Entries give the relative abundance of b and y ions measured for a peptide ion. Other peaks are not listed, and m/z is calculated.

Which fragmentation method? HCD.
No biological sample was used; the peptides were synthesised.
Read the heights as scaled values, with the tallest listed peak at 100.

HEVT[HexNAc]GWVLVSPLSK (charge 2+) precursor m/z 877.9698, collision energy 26
1488.831 25 = y12
1389.762 7 = y11
1224.626 10 = b9
1085.635 36 = y10
1028.614 9 = y9
842.535 30 = y8
743.466 37 = y7
630.382 12 = y6
531.314 67 = y5
444.282 66 = y4
366.177 51 = b3
267.109 100 = b2
234.145 9 = y2
147.113 5 = y1

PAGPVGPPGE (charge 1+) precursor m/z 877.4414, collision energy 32
780.389 3 = y9
730.388 3 = b9
709.352 25 = y8
652.330 15 = y7
576.314 14 = b7
479.261 26 = b6
456.209 33 = y5
422.240 24 = b5
399.187 100 = y4
323.171 9 = b4
302.135 15 = y3
226.119 14 = b3

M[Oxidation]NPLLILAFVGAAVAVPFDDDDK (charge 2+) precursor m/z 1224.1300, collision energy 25
1862.953 10 = y18
1749.869 17 = y17
1636.785 17 = y16
1596.918 5 = b16
1565.748 17 = y15
1426.813 7 = b14
1418.680 17 = y14
1327.744 11 = b13
1319.611 41 = y13
1262.590 7 = y12
1256.707 7 = b12
1191.553 11 = y11
1185.670 6 = b11
1128.649 19 = b10
1120.516 17 = y10
1093.591 4 = y21(2+)
1029.580 17 = b9
1021.447 23 = y9
950.410 13 = y8
882.512 21 = b8
851.342 100 = y7
811.475 9 = b7
698.391 19 = b6
585.307 14 = b5
472.222 5 = b4
262.086 3 = b2

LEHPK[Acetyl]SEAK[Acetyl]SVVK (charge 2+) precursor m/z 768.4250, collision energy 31
1389.737 4 = b12
1290.669 8 = b11
1191.600 14 = b10
1156.657 100 = y10
1104.568 14 = b9
1059.604 12 = y9
934.463 3 = b8
889.499 17 = y8
863.426 3 = b7
673.424 3 = y6
647.351 63 = b5
602.387 3 = y5
596.304 10 = b10(2+)
578.832 53 = y10(2+)
552.788 10 = b9(2+)
432.282 3 = y4
380.193 60 = b3
246.181 17 = y2
243.134 2 = b2
147.113 12 = y1

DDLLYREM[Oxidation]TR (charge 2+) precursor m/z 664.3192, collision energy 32
905.436 11 = b7
606.806 50 = y9(2+)
552.245 6 = y4
549.292 100 = y8(2+)
457.229 11 = b4
344.145 44 = b3
276.167 6 = y2
231.061 17 = b2
175.119 33 = y1

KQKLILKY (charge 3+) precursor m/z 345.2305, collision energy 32
611.424 4 = b5
536.344 8 = y4
498.340 8 = b4
423.260 42 = y3
385.256 12 = b3
325.218 21 = y5(2+)
310.176 100 = y2
257.161 29 = b2
182.081 33 = y1

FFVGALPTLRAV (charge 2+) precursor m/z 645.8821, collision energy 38
1143.688 2 = y11
996.620 41 = y10
897.552 66 = y9
840.530 11 = y8
769.493 20 = y7
656.409 100 = y6
559.356 4 = y5
458.309 4 = y4
394.213 3 = b3
345.224 5 = y3
328.708 8 = y6(2+)
295.144 77 = b2

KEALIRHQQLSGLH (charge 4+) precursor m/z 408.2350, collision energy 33
594.833 1 = y10(2+)
552.817 4 = b9(2+)
526.298 5 = y5
488.788 7 = b8(2+)
424.759 7 = b7(2+)
413.214 18 = y4
368.881 2 = b9(3+)
326.194 11 = b8(3+)
283.508 3 = b7(3+)
269.161 4 = y2
258.145 1 = b2
156.077 100 = y1

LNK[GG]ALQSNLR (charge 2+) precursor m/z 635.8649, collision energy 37
1157.639 5 = y9
1043.596 25 = y8
801.458 100 = y7
730.421 69 = y6
654.393 1 = b5
617.337 43 = y5
579.323 2 = y9(2+)
541.309 4 = b4
522.301 5 = y8(2+)
489.278 29 = y4
470.272 13 = b3
402.246 5 = y3
288.203 5 = y2
228.134 5 = b2
175.119 12 = y1

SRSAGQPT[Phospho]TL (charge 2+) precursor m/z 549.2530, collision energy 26
966.404 2 = b9
684.342 2 = b7
587.290 100 = b6
511.216 22 = y4
483.706 2 = b9(2+)
459.231 5 = b5
402.210 3 = b4
342.675 3 = b7(2+)
294.148 3 = b6(2+)
233.150 8 = y2
132.102 2 = y1

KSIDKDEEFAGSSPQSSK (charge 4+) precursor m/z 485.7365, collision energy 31
1163.558 2 = b10
1092.521 3 = b9
945.452 6 = b8
816.410 3 = b7
777.374 7 = y8
720.352 5 = y7
654.309 5 = b12(2+)
633.320 12 = y6
610.793 7 = b11(2+)
582.283 6 = b10(2+)
572.340 4 = b5
546.764 24 = b9(2+)
546.288 100 = y5
473.230 12 = b8(2+)
449.235 17 = y4
444.245 12 = b4
329.218 5 = b3
321.177 37 = y3
317.164 6 = y6(2+)
273.648 69 = y5(2+)
234.145 6 = y2
216.134 7 = b2
147.113 16 = y1

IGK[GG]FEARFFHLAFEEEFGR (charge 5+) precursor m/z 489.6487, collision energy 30
1210.637 3 = b9
968.989 4 = b15(2+)
904.468 13 = b14(2+)
839.946 11 = b13(2+)
766.412 34 = b12(2+)
730.893 27 = b11(2+)
689.362 3 = b5
674.352 67 = b10(2+)
646.328 11 = b15(3+)
637.294 4 = y5
605.822 4 = b9(2+)
603.314 19 = b14(3+)
560.300 19 = b13(3+)
511.277 35 = b12(3+)
508.251 26 = y4
487.598 19 = b11(3+)
457.206 1 = y7(2+)
449.903 16 = b10(3+)
413.251 6 = b3
379.209 100 = y3
232.140 70 = y2
190.108 11 = y3(2+)
175.119 14 = y1
171.113 5 = b2

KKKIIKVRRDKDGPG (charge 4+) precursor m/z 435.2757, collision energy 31
741.449 26 = y13(2+)
677.402 37 = y12(2+)
620.860 26 = y11(2+)
564.318 11 = y10(2+)
537.334 100 = y14(3+)
522.670 22 = b13(3+)
503.663 11 = b12(3+)
494.635 74 = y13(3+)
451.937 11 = y12(3+)
230.114 7 = y3
173.092 11 = y2
129.102 48 = b2(2+)

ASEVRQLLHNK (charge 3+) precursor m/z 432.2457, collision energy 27
784.431 2 = b7
671.347 2 = b6
624.383 1 = y5
612.346 100 = y10(2+)
574.812 1 = b10(2+)
568.830 66 = y9(2+)
511.299 6 = y4
504.309 31 = y8(2+)
454.775 6 = y7(2+)
398.215 11 = y3
336.177 2 = b6(2+)
261.156 13 = y2
159.076 14 = b2
147.113 2 = y1
131.081 16 = y2(2+)